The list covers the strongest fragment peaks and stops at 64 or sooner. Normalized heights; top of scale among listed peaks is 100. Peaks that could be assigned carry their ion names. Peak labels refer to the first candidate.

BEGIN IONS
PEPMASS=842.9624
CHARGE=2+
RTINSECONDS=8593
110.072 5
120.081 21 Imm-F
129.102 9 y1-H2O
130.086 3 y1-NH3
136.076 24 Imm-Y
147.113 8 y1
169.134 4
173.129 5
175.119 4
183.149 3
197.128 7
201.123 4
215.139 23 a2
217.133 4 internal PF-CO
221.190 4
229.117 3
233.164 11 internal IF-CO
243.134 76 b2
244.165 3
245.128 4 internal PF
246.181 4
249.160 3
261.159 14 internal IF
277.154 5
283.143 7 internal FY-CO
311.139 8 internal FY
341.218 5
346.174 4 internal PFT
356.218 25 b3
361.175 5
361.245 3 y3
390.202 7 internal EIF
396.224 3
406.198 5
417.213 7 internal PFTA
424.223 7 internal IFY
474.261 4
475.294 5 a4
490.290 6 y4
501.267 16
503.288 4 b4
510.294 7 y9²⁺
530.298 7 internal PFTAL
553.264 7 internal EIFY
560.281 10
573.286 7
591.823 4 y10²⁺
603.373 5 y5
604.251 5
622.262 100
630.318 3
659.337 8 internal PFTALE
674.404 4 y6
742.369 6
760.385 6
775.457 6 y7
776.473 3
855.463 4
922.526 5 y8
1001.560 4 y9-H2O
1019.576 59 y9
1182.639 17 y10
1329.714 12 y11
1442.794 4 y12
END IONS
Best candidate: LEIFYPFTALETLK
How sure: high, 99%
Mods: none
Elemental formula: C83H125N15O22
Theoretical neutral mass: 1683.9124 Da
Matched intensity: 65%
Neutral mass: 1683.910 Da

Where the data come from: This sample is of Aedes aegypti aegypti origin. Sample details: material: eggshell from mature ovarian follicles; extract: 6 M guanidine hydrochloride extraction, gel band; time: 4 days after blood meal. The proteins were cleaved with trypsin. Instrument: Q Exactive Plus.